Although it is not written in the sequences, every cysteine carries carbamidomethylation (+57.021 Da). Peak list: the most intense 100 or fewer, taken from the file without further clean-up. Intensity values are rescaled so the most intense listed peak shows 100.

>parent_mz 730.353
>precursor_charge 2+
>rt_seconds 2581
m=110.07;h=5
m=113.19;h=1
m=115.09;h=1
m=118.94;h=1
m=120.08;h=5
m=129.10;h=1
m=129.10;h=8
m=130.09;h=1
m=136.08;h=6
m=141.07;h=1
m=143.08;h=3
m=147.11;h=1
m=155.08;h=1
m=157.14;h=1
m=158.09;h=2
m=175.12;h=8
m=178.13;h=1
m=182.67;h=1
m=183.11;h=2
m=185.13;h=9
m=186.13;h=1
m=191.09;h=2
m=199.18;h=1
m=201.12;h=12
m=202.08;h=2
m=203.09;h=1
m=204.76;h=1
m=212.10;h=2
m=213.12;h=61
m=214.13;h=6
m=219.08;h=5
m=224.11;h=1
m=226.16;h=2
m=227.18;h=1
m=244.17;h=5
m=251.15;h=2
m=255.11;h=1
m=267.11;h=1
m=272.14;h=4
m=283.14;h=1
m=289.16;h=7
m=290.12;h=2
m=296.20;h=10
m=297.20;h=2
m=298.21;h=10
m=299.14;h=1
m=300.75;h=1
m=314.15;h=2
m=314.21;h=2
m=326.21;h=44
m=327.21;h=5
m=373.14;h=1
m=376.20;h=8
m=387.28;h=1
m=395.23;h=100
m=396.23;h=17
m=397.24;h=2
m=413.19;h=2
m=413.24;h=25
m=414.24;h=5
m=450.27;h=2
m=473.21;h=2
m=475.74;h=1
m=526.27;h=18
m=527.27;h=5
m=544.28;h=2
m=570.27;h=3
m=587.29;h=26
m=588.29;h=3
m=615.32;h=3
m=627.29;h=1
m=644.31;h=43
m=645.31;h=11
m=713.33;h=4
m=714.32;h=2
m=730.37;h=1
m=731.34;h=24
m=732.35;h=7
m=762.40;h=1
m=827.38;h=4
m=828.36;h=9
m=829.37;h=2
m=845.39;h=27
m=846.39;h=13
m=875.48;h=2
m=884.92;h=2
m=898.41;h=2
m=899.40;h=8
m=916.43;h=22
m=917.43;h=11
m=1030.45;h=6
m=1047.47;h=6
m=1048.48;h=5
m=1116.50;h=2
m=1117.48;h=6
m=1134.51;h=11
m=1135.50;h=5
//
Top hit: [+42.0106]-GILSMANSGPNSNR (confident, 99%)
Elemental formula: C58H98N20O22S | Bonds covered: 10 of 13
Assigned peaks: y1 (175.12), y2 (289.16), y3 (376.20), y5 (587.29), y6 (644.31), y8 (845.39), y9 (916.43), y10 (1047.47), y11 (1134.51), b2 (213.12), b3 (326.21), b4 (413.24), b5 (544.28), b6 (615.32), y1-NH3 (158.09), y2-NH3 (272.14), y4-NH3 (473.21), y6-NH3 (627.29), y7-H2O (713.33), y7-NH3 (714.32), y8-H2O (827.38), y8-NH3 (828.36), y9-H2O (898.41), y9-NH3 (899.40), y11-H2O (1116.50), y11-NH3 (1117.48), b4-H2O (395.23), b5-H2O (526.27), a2 (185.13), a3 (298.21), internal-GP (155.08), internal-LS-H2O (183.11), internal-SM-CO (191.09), internal-IL-CO (199.18), internal-LS (201.12), internal-NS (202.08), internal-MA (203.09), internal-PN (212.10), internal-SM (219.08), internal-IL (227.18), internal-ILS-H2O (296.20), internal-PNS (299.14), internal-ILS (314.21), a2 13C (186.13), b2 13C (214.13), internal-ILS-H2O 13C (297.20), b3 13C (327.21), b4-H2O 13C (396.23), b4-H2O 13C2 (397.24), b4 13C (414.24), b5-H2O 13C (527.27), y5 13C (588.29), y6 13C (645.31), y8-NH3 13C (829.37), y8 13C (846.39), y9 13C (917.43), y10 13C (1048.48)

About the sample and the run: Organism(s): Homo sapiens. Peptides were generated by digestion with trypsin. Fragmentation = HCD.